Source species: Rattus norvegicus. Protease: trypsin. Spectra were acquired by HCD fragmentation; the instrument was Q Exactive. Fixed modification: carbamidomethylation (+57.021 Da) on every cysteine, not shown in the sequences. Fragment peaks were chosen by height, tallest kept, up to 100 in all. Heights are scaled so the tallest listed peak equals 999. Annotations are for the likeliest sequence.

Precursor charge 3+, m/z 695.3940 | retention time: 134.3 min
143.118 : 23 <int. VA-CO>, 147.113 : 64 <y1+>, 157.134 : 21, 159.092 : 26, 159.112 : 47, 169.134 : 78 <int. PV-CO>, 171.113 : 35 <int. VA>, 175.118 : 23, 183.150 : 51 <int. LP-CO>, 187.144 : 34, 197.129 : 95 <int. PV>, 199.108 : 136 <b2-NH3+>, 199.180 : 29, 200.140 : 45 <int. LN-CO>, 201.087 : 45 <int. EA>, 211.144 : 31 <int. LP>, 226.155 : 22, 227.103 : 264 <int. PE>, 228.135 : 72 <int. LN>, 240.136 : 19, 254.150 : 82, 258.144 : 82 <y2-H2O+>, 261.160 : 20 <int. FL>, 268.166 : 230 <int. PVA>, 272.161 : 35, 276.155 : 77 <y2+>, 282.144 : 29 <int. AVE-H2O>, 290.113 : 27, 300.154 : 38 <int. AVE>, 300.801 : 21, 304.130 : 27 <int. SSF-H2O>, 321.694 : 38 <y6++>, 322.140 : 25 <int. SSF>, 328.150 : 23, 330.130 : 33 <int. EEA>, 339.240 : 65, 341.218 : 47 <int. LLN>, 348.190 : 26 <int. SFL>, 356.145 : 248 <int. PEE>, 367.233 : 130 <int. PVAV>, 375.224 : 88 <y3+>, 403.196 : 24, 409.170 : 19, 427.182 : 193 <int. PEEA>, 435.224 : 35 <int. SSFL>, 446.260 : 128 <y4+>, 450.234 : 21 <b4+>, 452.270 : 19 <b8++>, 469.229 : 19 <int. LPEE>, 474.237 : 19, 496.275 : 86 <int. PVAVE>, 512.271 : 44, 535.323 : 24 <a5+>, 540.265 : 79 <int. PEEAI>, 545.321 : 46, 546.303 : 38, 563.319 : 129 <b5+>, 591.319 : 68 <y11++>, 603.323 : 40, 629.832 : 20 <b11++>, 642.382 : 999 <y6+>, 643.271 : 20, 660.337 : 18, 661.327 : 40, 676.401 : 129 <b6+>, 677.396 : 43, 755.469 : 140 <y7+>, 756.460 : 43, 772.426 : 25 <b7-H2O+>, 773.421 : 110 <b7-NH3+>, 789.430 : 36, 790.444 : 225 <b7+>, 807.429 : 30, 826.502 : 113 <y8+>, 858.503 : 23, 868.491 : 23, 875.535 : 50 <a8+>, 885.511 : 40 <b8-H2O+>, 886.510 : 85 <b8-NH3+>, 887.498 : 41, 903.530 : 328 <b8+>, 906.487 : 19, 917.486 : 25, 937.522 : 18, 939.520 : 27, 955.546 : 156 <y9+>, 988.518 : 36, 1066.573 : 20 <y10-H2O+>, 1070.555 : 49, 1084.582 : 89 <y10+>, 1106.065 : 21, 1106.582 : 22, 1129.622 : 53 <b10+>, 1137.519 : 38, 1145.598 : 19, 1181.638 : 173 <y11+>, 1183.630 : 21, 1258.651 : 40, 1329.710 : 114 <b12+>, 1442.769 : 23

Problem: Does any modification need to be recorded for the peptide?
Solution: No.

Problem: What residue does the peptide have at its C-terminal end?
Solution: It is lysine (K).

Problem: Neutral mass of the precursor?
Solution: It comes to 2083.160 Da, via (m/z − 1.00728) × 3.

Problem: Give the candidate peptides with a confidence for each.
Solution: KSSFLLNLPEEAIPVAVEK, 0.99

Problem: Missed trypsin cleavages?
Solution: Yes; the enzyme missed 1, after K1.

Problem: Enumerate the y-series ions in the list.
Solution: y1, y2, y3, y4, y6, y7, y8, y9, y10 and y11.

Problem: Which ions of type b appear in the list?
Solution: b4, b5, b6, b7, b8, b10, b11 and b12.